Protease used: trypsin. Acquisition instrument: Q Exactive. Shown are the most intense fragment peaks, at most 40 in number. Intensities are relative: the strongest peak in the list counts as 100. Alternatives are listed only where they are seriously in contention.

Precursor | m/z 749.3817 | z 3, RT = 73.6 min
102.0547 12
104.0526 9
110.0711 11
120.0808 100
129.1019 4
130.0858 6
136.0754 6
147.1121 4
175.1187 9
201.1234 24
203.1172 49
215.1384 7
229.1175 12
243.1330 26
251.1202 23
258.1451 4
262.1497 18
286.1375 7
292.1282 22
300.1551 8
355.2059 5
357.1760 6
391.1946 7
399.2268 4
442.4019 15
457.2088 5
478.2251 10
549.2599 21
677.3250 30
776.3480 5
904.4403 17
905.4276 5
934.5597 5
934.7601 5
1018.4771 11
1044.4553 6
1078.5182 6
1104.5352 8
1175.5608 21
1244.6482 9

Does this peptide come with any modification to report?
No modification to report.

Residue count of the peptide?
A total of 21 residues.

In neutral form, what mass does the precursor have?
(m/z − 1.00728) × 3 = 2245.123 Da.

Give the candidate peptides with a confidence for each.
LEMTVVGIDIAAENLQASESR
Chance of being right: 99%

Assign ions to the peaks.
175.1187 y1, 262.1497 y2, 391.1946 y3, 478.2251 y4, 549.2599 y5, 677.3250 y6, 904.4403 y8, 1104.5352 y10, 1175.5608 y11, 243.1330 b2, 457.2088 b4-H2O, 215.1384 a2, 286.1375 GID internal, 300.1551 DIA internal, 357.1760 ENL internal, 102.0547 imm(E), 104.0526 imm(M)

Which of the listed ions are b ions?
b2.

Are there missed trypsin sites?
It has none.

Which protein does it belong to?
Flagellin (HMPREF9195_00384, A0AA87NTH9, Treponema medium), residues 224 to 244.